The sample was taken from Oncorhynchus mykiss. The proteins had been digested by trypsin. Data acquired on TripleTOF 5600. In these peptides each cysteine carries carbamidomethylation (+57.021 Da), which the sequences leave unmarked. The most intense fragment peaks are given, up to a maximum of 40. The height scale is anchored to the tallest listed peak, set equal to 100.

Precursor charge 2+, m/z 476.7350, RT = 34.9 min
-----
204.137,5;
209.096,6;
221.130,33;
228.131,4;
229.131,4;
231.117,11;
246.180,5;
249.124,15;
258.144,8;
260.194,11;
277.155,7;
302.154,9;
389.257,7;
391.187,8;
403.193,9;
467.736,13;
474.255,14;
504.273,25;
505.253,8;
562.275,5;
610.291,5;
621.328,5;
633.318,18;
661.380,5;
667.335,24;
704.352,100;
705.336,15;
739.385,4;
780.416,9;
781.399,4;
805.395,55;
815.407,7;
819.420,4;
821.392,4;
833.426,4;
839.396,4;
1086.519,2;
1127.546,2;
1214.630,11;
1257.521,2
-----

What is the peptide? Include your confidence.
FTAEDELK [0.99]

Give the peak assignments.
260.19 y2+, 504.27 y4+, 633.32 y5+, 704.35 y6+, 805.40 y7+, 403.19 y7++, 249.12 b2+, 231.12 b2-H2O+, 302.15 b3-H2O+, 221.13 a2+, 467.74 precursor-H2O++

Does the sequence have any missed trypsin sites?
None.

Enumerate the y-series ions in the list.
y2, y4, y5, y6 and y7.

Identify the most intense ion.
m/z: 704.352 | Ion: y6+ | Description: the last 6 residues (AEDELK), charge 1+